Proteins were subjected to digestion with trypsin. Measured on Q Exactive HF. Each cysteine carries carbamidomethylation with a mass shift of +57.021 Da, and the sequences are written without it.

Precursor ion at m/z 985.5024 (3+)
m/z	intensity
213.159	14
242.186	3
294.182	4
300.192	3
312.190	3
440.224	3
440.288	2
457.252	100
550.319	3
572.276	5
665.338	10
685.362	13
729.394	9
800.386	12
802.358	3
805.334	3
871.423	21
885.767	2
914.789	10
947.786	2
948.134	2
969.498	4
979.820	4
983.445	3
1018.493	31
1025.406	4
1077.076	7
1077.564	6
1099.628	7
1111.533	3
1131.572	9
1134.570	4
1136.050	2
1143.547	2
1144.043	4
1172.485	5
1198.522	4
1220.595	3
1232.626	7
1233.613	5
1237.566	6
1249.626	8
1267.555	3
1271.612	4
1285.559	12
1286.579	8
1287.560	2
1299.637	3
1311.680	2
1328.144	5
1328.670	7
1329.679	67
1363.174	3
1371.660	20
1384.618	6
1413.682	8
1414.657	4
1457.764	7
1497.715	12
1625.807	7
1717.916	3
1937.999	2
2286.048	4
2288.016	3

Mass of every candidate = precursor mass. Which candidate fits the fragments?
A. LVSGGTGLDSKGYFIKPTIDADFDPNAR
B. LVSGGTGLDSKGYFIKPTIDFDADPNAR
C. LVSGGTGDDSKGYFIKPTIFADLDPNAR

C
Count of matched b and y ions: 9 for A, 9 for B and 29 for C.

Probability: 0.99
Peak assignments:
457.25	y4
572.28	y5
685.36	y6
800.39	y7
871.42	y8
1018.49	y9
1131.57	y10
1232.63	y11
1329.68	y12
665.34	y12 2+
1457.76	y13
729.39	y13 2+
1717.92	y15
1938.00	y17
969.50	y17 2+
1077.08	y19 2+
1134.57	y20 2+
1220.60	y22 2+
1299.64	y24 2+
1328.14	y25 2+
885.77	y25 3+
1371.66	y26 2+
213.16	b2
300.19	b3
802.36	b9
1237.57	b13
1384.62	b14
1497.72	b15
1625.81	b16
1249.63	b24 2+
440.22	y4-NH3
1311.68	y12-H2O
1363.17	y26-NH3 2+
979.82	p-NH3 3+
242.19	int IK
294.18	int PTI-H2O
312.19	int PTI
440.29	int IKPT